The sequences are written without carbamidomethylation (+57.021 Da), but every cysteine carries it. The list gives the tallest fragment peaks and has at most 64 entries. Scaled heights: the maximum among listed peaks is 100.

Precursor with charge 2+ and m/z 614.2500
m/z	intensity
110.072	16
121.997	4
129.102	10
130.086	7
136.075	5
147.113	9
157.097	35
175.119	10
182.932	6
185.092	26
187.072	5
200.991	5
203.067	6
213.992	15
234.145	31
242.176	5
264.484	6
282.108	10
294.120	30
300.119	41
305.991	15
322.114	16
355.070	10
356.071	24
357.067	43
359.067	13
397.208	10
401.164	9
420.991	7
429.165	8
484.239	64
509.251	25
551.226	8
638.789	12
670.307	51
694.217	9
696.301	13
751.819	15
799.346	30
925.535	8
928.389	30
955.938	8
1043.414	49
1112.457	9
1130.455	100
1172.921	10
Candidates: {"PSDEEGESYSK": "90%"}
Mods: none
Monoisotopic mass: 1226.4939 Da
Mass error: -6.9 ppm
Backbone bonds with an ion: 9 of 10
Neutral mass: 1226.485 Da
Residues the ladder does not order: G6-E7
Marked peaks:
129.10  y1-H2O
130.09  y1-NH3
136.08  imm. Y
147.11  y1
157.10  a2
185.09  b2
187.07  int. EG
203.07  int. SD
234.15  y2
282.11  b3-H2O
300.12  b3
397.21  y3
401.16  a4
429.17  b4
484.24  y4
670.31  y6
799.35  y7
928.39  y8
1043.41  y9
1130.46  y10

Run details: The sample under study is from Homo sapiens. Precursor fragmentation: HCD.